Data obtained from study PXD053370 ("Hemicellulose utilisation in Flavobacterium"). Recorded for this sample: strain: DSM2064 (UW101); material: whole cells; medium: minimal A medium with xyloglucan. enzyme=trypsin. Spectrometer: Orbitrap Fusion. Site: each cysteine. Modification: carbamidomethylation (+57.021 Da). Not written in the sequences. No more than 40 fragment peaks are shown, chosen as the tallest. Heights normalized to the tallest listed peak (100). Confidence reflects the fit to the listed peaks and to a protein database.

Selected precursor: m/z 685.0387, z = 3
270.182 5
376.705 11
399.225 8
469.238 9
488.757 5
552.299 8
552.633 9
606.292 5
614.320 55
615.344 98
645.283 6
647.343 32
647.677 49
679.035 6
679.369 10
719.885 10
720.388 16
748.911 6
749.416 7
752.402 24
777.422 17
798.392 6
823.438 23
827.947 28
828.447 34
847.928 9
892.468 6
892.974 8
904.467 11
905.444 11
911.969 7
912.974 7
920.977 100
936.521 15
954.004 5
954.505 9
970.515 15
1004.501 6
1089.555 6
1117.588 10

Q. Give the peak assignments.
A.
  615.344 y6
  752.402 y7 +H
  376.705 y7²⁺
  823.438 y8 +A
  936.521 y9 +I
  748.911 y14²⁺
  777.422 y15²⁺ +G
  827.947 y16²⁺ +T
  892.468 y17²⁺ +E
  920.977 y18²⁺ +G
  614.320 y18³⁺
  970.515 y19²⁺ +V
  270.182 b3 +IVG
  399.225 b4 +E
  1004.501 b10
  1117.588 b11 +I
  719.885 b14²⁺ +IAH
  904.467 b18²⁺
  954.004 b19²⁺ +V
  647.343 y12-H2O²⁺
  911.969 y18-H2O²⁺
  679.035 precursor-H2O³⁺
  679.369 precursor-NH3³⁺
  469.238 internal PSANV
  720.388 b14²⁺ 13C
  749.416 y14²⁺ 13C
  828.447 y16²⁺ 13C
  892.974 y17²⁺ 13C
  954.505 b19²⁺ 13C

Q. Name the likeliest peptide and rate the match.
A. IVGETGGKDFIIAHPSANVK - 99%